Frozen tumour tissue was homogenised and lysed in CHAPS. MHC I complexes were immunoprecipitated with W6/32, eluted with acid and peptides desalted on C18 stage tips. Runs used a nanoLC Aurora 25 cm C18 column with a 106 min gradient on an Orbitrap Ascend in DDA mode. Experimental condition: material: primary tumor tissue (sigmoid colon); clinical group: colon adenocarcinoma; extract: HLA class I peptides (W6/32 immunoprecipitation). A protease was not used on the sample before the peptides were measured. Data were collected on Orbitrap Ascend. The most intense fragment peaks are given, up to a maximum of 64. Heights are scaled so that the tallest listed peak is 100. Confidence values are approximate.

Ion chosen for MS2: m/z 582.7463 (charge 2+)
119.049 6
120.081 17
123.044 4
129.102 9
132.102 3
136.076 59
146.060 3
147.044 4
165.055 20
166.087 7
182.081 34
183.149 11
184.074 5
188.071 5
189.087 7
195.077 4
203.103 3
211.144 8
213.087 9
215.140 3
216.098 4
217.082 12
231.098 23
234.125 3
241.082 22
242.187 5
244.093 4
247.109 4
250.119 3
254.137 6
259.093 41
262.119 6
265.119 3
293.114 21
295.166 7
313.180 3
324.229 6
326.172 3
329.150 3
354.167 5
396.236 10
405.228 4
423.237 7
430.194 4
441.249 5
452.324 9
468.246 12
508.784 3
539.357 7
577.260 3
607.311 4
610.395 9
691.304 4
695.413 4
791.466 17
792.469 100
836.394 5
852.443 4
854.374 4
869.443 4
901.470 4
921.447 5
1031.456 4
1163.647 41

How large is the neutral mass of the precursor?
Mass (neutral) 1163.478 Da, computed as (m/z − 1.00728) × 2.

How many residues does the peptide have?
9 amino acid residues.

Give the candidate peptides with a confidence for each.
SEVNFNYEY [confident]

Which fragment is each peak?
y1 +Y at 182.081 | b2 +SE at 217.082 | b4 +VN at 430.194 | b5 +F at 577.260 | b6 +N at 691.304 | b7 +Y at 854.374 | y2-H2O at 293.114 | a2 at 189.087 | F immonium at 120.081 | Y immonium at 136.076

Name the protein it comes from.
Kinesin-like protein KIF13B (KIF13B, Q9NQT8), residues 583 to 591.

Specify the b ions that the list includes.
b2, b4, b5, b6 and b7.